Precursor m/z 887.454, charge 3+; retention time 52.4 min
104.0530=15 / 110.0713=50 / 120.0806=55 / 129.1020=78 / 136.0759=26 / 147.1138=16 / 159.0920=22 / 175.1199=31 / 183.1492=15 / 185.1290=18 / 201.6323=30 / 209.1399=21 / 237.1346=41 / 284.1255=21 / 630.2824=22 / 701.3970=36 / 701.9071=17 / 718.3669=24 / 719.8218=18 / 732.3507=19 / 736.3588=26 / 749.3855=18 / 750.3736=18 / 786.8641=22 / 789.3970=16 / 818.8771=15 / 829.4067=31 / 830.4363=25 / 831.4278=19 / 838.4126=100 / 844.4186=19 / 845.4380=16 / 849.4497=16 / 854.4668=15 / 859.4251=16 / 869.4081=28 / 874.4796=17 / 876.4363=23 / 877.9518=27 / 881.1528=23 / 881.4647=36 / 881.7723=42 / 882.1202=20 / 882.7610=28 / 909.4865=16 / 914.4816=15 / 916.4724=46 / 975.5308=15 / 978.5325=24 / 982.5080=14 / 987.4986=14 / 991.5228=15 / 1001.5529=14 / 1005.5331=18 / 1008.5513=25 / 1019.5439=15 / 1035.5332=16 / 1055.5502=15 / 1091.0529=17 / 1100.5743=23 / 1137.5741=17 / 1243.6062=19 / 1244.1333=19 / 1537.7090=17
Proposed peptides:
* INAAGRMDSPMDALELLLTMDARR [90%]
Mods: none
Chemical formula: C110H190N34O36S3
Explained intensity: 24%
Cleavages seen: 7 of 23
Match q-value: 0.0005
From protein: Single-stranded-DNA-specific exonuclease RecJ (Amuc_0051, B2ULA8)
Taxon: Akkermansia muciniphila
Measured neutral mass: 2659.340 Da
Stretches of unproven order: I1-D8, S9-D12, A13-E15, T19-D21, A22-R23
Annotation:
- imm. M, 104.0530
- y(1), 175.1199
- y(3) 2+, 201.6323
- b(12) 2+, 630.2824
- y(12) 2+, 701.3970
- y(6)-NH3, 732.3507
- y(6), 749.3855
- b(15) 2+, 786.8641
- b(8), 829.4067
- y(7)-NH3, 845.4380
- precursor-NH3 3+, 881.7723
- y(16) 2+, 916.4724
- y(8), 975.5308
- y(20)-NH3 2+, 1137.5741
- b(23) 2+, 1243.6062

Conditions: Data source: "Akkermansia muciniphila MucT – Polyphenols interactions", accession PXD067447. The sample under study is from Akkermansia muciniphila ATCC BAA-835. Sample details: strain: MucT (ATCC BAA-835); material: cells; medium: basal medium; treatment: vehicle control; time: 12 h. Protease for the digest: trypsin. Peptides were fragmented with HCD and the spectra were recorded on Orbitrap Exploris 480.